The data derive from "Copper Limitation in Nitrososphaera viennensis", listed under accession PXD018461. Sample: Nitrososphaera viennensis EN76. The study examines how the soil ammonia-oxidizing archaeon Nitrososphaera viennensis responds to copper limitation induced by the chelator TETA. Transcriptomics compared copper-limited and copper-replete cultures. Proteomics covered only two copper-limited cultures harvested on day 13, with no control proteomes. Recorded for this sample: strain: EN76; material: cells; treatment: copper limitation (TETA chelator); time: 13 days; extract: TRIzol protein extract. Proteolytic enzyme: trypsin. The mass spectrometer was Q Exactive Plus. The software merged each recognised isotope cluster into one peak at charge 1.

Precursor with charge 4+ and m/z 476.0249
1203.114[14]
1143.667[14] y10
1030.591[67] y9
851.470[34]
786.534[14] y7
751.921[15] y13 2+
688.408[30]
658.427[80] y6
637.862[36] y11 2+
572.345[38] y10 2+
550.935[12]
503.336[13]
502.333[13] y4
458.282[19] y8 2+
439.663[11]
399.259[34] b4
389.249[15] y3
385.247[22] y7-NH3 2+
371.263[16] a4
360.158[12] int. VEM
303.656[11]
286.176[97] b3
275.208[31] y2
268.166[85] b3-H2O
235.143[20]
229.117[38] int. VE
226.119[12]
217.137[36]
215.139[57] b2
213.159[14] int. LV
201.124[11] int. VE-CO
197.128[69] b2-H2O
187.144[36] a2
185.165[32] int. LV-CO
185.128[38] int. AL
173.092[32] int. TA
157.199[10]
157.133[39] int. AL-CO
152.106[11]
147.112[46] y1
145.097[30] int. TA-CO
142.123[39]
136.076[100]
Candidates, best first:
1) LTALVEMLDEKGVINKK: near certain
Modified residues: none | Monoisotopic mass: 1900.0703 Da | Share of listed intensity explained: 75% | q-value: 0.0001 | From protein: Uncharacterized protein (NVIE_013810, A0A060HK07) | Protein's organism: Nitrososphaera viennensis